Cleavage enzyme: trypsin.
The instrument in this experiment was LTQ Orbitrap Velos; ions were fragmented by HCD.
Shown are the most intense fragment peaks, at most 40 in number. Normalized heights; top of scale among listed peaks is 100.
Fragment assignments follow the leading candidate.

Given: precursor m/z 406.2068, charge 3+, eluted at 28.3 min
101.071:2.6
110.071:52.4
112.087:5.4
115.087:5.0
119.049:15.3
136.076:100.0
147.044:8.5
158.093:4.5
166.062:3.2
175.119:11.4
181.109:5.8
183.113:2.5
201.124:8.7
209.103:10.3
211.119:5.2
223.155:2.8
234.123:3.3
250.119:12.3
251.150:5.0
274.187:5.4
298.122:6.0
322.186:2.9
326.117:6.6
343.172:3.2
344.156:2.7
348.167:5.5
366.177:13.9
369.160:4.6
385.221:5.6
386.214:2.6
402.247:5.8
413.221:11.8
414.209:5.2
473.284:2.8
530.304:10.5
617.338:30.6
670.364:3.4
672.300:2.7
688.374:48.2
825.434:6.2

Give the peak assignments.
136.076,immonium Y
110.071,immonium H
688.374,y7
617.338,y6
366.177,DLH internal
413.221,y8(2+)
175.119,y1
530.304,y5
209.103,HA internal
825.434,y8
181.109,HA-28 internal
402.247,y3
385.221,y3-17
274.187,y2
112.087,immonium R-17
251.150,LH internal
158.093,y1-17
670.364,y7-18
322.186,LHA internal
473.284,y4
223.155,LH-28 internal
344.156,b6(2+)
101.071,immonium Q

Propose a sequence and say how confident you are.
YDLHASGAQVR
ID confidence: very high
Also possible: n/a

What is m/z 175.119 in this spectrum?
At m/z 175.119: y1, corresponding to the last residue (R), charge 1+.